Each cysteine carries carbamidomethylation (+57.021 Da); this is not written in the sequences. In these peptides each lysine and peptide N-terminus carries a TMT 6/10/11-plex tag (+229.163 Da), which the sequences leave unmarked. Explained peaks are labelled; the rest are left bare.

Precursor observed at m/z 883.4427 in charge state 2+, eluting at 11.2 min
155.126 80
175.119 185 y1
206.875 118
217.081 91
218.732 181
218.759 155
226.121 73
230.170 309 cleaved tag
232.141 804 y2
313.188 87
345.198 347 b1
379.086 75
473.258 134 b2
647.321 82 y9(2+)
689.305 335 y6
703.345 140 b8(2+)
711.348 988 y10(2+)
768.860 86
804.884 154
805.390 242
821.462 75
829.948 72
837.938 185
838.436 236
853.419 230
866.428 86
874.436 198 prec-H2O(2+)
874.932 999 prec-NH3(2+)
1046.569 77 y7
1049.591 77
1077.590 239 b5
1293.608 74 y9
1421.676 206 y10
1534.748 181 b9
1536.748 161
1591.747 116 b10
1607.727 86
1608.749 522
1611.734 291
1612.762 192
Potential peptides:
1. DQSCKPCAEGR (0.99)
Molecular formula: C65[13C]8H122N20[15N]2O24S2; Calculated mass: 1764.8653 Da; Precursor mass error: +3.1 ppm; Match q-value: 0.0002; Neutral mass: 1764.871 Da; Order not shown by the fragments: S3-C4, P6-A8

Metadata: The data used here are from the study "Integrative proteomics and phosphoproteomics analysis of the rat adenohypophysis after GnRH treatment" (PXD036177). Species of origin: Rattus norvegicus. The sample: material: adenohypophysis; multiplexed conditions: negative control and GnRH (gonadorelin) treated. Digestion: trypsin. Precursors were fragmented using HCD; instrument: Q Exactive HF.